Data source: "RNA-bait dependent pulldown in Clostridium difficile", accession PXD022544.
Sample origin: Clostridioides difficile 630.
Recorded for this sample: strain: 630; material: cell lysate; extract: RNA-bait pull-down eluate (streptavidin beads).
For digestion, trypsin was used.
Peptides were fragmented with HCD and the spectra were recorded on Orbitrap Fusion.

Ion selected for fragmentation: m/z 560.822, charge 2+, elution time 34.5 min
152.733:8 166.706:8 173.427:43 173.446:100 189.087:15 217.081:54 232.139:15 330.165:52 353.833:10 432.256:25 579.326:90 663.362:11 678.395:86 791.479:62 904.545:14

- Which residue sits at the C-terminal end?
  Arginine (R)

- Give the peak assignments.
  {"a2+": 189.087, "b2+": 217.081, "y2+": 232.139, "b3+": 330.165, "y4+": 432.256, "y5+": 579.326, "y6+": 678.395, "y7+": 791.479, "y8+": 904.545}

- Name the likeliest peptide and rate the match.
  TDILVFSIGR
ID confidence: 99%

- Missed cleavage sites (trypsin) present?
  Missed cleavages: none.

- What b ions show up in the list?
  b2 and b3.

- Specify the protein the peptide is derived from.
  Transcriptional regulator, SorC family (cggR, Q181U1), residues 234 to 243.

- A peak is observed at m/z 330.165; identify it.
  For m/z 330.165, the assignment is b3+: the first 3 residues (TDI), charge 1+.